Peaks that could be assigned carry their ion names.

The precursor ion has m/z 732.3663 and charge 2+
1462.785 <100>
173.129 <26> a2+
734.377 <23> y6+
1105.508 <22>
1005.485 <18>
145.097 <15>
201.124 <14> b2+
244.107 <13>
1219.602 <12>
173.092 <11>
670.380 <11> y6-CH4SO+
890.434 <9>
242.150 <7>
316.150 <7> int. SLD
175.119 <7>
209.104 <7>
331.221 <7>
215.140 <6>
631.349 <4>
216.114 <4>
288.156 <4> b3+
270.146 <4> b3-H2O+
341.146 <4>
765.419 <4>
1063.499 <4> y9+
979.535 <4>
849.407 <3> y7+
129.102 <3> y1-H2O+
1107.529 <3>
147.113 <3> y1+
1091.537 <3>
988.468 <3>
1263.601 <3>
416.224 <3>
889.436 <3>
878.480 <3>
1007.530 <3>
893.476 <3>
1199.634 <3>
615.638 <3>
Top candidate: SISLDVDPTIM[Oxidation]EK
Conf.: 99%
Chemical formula: C62H106N14O24S | Theoretical neutral mass: 1462.7225 Da | Explained intensity: 26% | Bond coverage: 6 of 12 | Protein's organism: Trichoplusia ni | Measured neutral mass: 1462.718 Da

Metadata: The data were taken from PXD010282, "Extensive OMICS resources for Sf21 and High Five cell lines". The study covers Spodoptera frugiperda and Trichoplusia ni. The sample: strain: High Five; material: cells; extract: tryptic peptides, high pH reversed-phase prefractionated; method: MaxQuant Andromeda peak list, HCD FTMS. Proteins were cut into peptides with trypsin. These are deconvoluted peaks, so an ion of higher charge, the precursor included, can appear at its 1+ m/z.